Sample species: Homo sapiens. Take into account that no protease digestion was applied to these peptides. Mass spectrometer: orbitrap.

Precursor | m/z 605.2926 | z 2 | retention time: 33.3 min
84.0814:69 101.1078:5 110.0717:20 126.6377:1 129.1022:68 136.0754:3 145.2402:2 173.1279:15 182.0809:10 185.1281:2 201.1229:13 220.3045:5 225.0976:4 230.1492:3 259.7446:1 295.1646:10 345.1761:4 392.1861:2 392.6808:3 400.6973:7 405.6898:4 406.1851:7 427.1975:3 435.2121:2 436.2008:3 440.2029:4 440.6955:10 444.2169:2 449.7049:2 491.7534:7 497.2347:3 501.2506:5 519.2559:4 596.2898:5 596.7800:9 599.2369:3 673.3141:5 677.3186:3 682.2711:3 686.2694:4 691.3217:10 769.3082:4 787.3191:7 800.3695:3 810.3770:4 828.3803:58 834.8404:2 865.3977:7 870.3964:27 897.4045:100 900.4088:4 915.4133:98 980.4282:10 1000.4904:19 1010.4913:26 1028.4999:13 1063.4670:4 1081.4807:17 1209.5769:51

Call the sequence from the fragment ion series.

The uncharged mass of the precursor at m/z 605.2926 (2+) is 1208.571 Da.

y ions: C-terminus first, starting mass water plus a proton (19.018):
y1 182.0809: +163.0631 = Y
y2 295.1646: +113.0837 = L/I
y4 519.2559: +224.0913 = a gap consistent with H + S
y6 677.3186: +158.0627 = a gap consistent with A + S, or G + T
y8 865.3977: +188.0791 = a gap consistent with G + M, or S + T
y9 980.4282: +115.0305 = D
y10 1081.4807: +101.0525 = T
From the last y ion to the whole peptide (MH+): 128.10 = K

b series (read from the N-terminus; start 1.007, a proton):
b2 230.1492: +229.1419 = a gap consistent with K + T
b3 345.1761: +115.0269 = D
b? 691.3217: +346.1456 = an unresolved gap
b? 828.3803: +137.0586 = H
b? 915.4133: +87.0330 = S
b? 1028.4999: +113.0866 = L/I
Step from the last b ion to MH+ less water: 163.07 = Y

The steps fix KTD[188.0791 Da][158.0627 Da]HSLY, where a mass stands for residues that they leave open. L = Leu or Ile.

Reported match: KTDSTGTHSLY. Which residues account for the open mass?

The gap of 188.0791 is ST, calculated 188.080.
The gap of 158.0627 is GT, calculated 158.069.
The whole peptide comes to 1208.567 Da, against 1208.571 measured.

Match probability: 99%
Fragment matches: {"Imm-K-NH3": 84.0814, "a_1": 101.1078, "Imm-H": 110.0717, "Imm-Y": 136.0754, "int. SL-CO": 173.1279, "y_1": 182.0809, "int. SL": 201.1229, "int. HS": 225.0976, "b_2": 230.1492, "y_2": 295.1646, "b_3": 345.1761, "b_8-H2O++": 405.6898, "b_8-NH3++": 406.1851, "y_4-H2O": 501.2506, "y_4": 519.2559, "precursor-H2O++": 596.2898, "precursor-NH3++": 596.7800, "b_7-H2O": 673.3141, "y_6": 677.3186, "b_7": 691.3217, "b_8-H2O": 810.3770, "b_8": 828.3803, "y_8": 865.3977, "b_9-H2O": 897.4045, "b_9": 915.4133, "y_9": 980.4282, "b_10-H2O": 1010.4913, "b_10": 1028.4999, "y_10-H2O": 1063.4670, "y_10": 1081.4807, "precursor": 1209.5769}